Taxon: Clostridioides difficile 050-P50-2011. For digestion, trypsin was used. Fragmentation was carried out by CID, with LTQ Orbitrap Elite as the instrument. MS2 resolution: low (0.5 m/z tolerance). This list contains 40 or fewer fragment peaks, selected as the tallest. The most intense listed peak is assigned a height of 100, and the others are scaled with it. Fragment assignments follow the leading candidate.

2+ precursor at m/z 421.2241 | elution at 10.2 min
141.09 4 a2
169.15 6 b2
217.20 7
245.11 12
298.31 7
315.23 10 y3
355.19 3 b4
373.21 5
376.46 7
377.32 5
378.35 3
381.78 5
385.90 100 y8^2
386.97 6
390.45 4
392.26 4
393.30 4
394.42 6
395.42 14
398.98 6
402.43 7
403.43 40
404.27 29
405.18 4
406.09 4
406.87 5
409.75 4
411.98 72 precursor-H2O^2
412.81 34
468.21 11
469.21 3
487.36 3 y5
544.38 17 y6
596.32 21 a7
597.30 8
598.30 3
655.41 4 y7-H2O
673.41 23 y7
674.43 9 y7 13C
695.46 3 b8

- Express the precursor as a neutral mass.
  Take the m/z, subtract 1.00728, multiply what remains by 2, and you get 840.434 Da.

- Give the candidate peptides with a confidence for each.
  {"APEGTAPAK": "near certain"}

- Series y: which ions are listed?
  y3, y5, y6, y7 and y8.

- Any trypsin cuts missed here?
  The peptide contains none.

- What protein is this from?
  Calcium-binding adhesion protein (SAMEA1402399_00753, A0AB74Q8X4), residues 312 to 320 (shared; other genes: 6).